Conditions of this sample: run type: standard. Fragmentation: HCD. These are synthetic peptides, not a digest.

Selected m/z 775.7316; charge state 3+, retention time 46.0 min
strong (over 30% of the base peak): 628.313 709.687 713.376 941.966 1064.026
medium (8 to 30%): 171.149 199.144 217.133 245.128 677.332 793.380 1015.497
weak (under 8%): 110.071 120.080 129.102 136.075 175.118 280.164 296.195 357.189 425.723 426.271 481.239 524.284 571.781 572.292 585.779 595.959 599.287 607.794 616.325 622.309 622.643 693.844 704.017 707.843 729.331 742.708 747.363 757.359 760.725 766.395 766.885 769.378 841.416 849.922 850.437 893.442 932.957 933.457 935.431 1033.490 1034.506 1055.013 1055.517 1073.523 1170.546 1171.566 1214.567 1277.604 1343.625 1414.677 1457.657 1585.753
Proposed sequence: VVPFPSIKNESNYHPFFFR
Match confidence: very strong
Modifications: none
Calculated mass: 2324.1742 Da
Error: -0.5 ppm
Cleavages seen: 14 of 18
Observed mass: 2324.173 Da
Ions assigned: 110.071 is imm(H); 120.080 is imm(F); 136.075 is imm(Y); 171.149 is a2+; 175.118 is y1+; 199.144 is b2+; 217.133 is int(PF-CO); 245.128 is int(PF); 296.195 is b3+; 357.189 is y5++; 425.723 is y6++; 426.271 is int(PSIK); 599.287 is y4-NH3+; 607.794 is y9++; 616.325 is y4+; 677.332 is y16+++; 709.687 is y17+++; 713.376 is y5+; 729.331 is y11++; 742.708 is y18+++; 793.380 is y12++; 841.416 is y13-NH3++; 849.922 is y13++; 850.437 is y6+; 893.442 is y14++; 932.957 is y15-H2O++; 933.457 is y15-NH3++; 941.966 is y15++; 1015.497 is y16++; 1055.013 is y17-H2O++; 1055.517 is y17-NH3++; 1064.026 is y17++; 1214.567 is y9+; 1343.625 is y10+; 1457.657 is y11+; 1585.753 is y12+